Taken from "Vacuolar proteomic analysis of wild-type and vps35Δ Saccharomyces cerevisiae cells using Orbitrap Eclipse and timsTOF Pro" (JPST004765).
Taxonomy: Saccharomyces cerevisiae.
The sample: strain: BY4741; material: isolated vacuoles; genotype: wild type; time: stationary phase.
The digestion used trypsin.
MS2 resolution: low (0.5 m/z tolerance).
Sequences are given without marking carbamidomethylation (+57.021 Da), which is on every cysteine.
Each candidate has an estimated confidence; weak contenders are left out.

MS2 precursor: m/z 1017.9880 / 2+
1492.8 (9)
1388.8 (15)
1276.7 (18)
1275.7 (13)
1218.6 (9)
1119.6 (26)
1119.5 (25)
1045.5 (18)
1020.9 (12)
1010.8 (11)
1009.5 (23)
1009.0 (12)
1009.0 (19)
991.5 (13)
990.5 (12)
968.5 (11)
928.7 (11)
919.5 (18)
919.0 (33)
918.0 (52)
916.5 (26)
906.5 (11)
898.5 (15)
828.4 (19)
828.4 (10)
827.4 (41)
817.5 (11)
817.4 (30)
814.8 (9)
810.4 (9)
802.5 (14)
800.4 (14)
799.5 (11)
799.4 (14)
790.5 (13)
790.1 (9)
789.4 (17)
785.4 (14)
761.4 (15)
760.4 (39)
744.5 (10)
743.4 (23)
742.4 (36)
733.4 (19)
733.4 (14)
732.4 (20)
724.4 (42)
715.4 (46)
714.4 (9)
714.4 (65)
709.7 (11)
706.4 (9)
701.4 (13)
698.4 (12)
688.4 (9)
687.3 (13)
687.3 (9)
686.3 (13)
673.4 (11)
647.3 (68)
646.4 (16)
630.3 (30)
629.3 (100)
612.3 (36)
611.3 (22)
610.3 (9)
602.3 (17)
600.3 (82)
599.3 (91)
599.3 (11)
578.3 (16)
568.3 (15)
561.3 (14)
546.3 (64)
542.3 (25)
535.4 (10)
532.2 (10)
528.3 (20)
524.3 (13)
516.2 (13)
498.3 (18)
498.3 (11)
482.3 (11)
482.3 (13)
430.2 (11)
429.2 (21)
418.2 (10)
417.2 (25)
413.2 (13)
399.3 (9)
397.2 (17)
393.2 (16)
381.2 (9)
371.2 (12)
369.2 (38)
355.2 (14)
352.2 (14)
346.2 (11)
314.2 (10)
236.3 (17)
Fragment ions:
352.2  y_3-NH3
369.2  y_3
399.3  b_4-H2O
417.2  b_4
498.3  y_4
528.3  b_5-H2O
546.3  b_5
599.3  y_5
629.3  b_6-H2O
630.3  b_6-H2O+i
647.3  b_6
714.4  y_6
732.4  a_7
742.4  b_7-H2O
743.4  b_7-H2O+i
760.4  b_7
761.4  b_7+i
789.4  a_8
799.4  b_8-H2O
817.4  b_8
827.4  y_7
828.4  y_7+i
898.5  b_9-H2O
916.5  b_9
918.0  y_16^2
990.5  y_8
1009.0  precursor-H2O^2
1045.5  b_10
1119.6  y_9
1218.6  y_10
1275.7  y_11
1388.8  y_12
Top hit: SITDETLGVEYLDTEHGR
Confidence: 99%
Elemental formula: C86H135N23O34
Calculated monoisotopic mass: 2033.9542 Da
Share of listed intensity explained: 48%
Bonds covered: 13 of 17
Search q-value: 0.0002
Taxon: Saccharomyces cerevisiae
Observed mass: 2033.961 Da
Termini: one end was not made by the enzyme